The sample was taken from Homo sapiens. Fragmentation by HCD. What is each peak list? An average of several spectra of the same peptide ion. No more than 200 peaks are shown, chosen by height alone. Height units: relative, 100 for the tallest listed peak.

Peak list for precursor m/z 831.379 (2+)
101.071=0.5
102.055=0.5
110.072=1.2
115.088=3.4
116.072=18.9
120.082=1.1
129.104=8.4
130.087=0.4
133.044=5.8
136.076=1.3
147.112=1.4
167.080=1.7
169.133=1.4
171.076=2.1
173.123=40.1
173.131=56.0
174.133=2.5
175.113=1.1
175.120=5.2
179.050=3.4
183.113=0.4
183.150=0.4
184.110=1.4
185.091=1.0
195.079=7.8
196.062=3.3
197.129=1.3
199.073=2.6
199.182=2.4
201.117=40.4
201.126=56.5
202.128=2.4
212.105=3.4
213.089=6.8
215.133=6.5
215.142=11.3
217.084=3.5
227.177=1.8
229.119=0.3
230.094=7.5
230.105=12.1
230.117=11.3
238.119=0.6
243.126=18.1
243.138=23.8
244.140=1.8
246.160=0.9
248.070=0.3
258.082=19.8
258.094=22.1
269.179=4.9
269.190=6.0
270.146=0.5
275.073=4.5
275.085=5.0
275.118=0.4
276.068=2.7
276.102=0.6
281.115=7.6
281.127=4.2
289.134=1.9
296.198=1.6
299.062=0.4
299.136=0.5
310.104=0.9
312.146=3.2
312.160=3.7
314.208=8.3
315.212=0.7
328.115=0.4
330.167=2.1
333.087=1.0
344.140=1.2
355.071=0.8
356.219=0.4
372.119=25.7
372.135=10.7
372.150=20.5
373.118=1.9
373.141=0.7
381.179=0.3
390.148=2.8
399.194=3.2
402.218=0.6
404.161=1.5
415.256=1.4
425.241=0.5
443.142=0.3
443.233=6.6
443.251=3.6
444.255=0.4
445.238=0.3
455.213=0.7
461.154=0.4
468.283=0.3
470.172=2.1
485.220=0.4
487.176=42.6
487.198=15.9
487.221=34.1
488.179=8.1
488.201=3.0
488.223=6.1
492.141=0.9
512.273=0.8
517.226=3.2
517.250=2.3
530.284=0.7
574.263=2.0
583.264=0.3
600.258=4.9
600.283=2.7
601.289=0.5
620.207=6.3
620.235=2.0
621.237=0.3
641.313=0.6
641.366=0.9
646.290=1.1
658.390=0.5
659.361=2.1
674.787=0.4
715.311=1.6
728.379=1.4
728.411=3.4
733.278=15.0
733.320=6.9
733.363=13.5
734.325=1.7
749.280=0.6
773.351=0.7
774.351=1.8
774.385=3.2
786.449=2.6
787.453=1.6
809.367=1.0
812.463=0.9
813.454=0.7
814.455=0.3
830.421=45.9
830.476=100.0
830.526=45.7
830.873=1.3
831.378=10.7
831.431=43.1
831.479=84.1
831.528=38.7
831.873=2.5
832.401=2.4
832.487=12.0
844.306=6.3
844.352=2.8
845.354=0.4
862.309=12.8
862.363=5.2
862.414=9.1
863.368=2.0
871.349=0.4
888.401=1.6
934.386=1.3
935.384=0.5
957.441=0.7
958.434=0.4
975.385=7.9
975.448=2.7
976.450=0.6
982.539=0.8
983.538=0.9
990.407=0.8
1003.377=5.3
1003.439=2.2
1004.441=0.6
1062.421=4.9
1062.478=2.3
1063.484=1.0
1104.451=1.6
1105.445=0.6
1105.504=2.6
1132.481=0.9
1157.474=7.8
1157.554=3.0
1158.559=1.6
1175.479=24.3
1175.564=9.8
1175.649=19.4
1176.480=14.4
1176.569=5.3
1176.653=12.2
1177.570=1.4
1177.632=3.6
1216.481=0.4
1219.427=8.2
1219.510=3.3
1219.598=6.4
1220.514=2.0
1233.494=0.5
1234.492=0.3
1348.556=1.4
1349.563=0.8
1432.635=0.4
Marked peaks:
102.055 Imm-E
116.072 y1
133.044 Imm-C(cam)
173.131 a2
174.133 a2 13C
183.113 b2-18
201.126 b2
202.128 b2 13C
212.105 y2-18
213.089 y2-17
230.117 y2
296.198 b3-18
312.160 int. LES-18
314.208 b3
315.212 b3 13C
330.167 int. LES
356.219 int. LLE
372.135 y3-18
373.141 y3-18 13C
390.148 y3
402.218 int. C[Carbamidomethyl]KL
404.161 int. DC[Carbamidomethyl]K
415.256 a4
425.241 b4-18
443.251 b4
444.255 b4 13C
461.154 int. ESED
470.172 y4-17
485.220 int. LPC[Carbamidomethyl]N
487.198 y4
488.201 y4 13C
492.141 int. SEDC[Carbamidomethyl]
512.273 b5-18
517.250 int. DC[Carbamidomethyl]KL
530.284 b5
583.264 y5-17
600.283 y5
601.289 y5 13C
641.313 b6-18
674.787 y11^2
728.379 y6
774.351 b7
831.378 precursor^2
888.401 y7
934.386 b8
935.384 b8 13C
1003.439 y8
1004.441 y8 13C
1062.478 b9
1063.484 b9 13C
1132.481 y9
1157.554 b10-18
1158.559 b10-18 13C
1175.564 b10
1176.569 b10 13C
1177.570 b10 13C2
1219.510 y10
1220.514 y10 13C
1348.556 y11
1349.563 y11 13C
1432.635 b12
Assignment: SLLESEDC[Carbamidomethyl]KLPC[Carbamidomethyl]NP (prob. 0.99)
Mods: carbamidomethylation on C8 and carbamidomethylation on C12; Elemental formula: C68H112N18O26S2; Share of listed intensity explained: 21%; Protein match: Keratin, type I cuticular Ha4 (KRT34, O76011); Location: 358-371; Species: Homo sapiens